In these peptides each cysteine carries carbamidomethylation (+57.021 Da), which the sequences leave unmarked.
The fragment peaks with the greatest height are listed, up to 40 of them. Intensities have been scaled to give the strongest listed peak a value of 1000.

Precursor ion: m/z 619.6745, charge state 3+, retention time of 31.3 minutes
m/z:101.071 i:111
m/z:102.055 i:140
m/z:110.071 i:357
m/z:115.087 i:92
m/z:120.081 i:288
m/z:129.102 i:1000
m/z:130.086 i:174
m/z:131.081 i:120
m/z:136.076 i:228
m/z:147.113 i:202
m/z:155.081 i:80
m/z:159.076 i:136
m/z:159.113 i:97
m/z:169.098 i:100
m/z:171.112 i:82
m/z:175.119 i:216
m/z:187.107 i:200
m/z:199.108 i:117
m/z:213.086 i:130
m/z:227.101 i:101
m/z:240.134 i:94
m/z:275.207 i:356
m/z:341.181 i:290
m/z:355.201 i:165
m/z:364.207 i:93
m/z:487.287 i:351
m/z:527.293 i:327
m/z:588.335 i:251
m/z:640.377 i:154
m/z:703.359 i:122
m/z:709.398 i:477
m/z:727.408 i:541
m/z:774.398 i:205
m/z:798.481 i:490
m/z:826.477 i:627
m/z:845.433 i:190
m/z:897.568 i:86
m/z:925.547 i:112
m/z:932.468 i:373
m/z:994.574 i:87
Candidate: RLQEISVVSAADTPDKK
Match confidence: 99%
Modifications: none | Precursor error: +0.7 ppm | Bonds covered: 12 of 16 | Source protein: Arf-GAP with Rho-GAP domain, ANK repeat and PH domain-containing protein 3 (ARAP3, Q8WWN8) | Organism: Homo sapiens | Measured neutral mass: 1856.002 Da | Stretches of unproven order: R1-E4, P14-D15
Matched peaks: y1 +K = 147.113 | y2 +K = 275.207 | y4 +PD = 487.287 | y5 +T = 588.335 | y6 +D = 703.359 | y7 +A = 774.398 | y8 +A = 845.433 | y9 +S = 932.468 | b4 = 527.293 | b5 +I = 640.377 | b6 +S = 727.408 | b6++ = 364.207 | b7 +V = 826.477 | b8 +V = 925.547 | y1-H2O = 129.102 | y1-NH3 = 130.086 | y3-NH3++ = 187.107 | b6-H2O = 709.398 | b6-H2O++ = 355.201 | b9-H2O = 994.574 | a7 = 798.481 | internal-SA-CO = 131.081 | internal-SA = 159.076 | internal-TP-CO = 171.112 | internal-TP = 199.108 | internal-PD = 213.086 | internal-PDK = 341.181 | immonium Q = 101.071 | immonium E = 102.055

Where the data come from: The sample originates from Homo sapiens. The sample: strain: HUVEC (primary human umbilical vein endothelial cells); material: endothelial cells; treatment: interleukin 1-beta; extract: cytoplasmic fraction; method: Q Exactive, data-dependent acquisition, label-free. Digestion: trypsin. Dissociation method: HCD.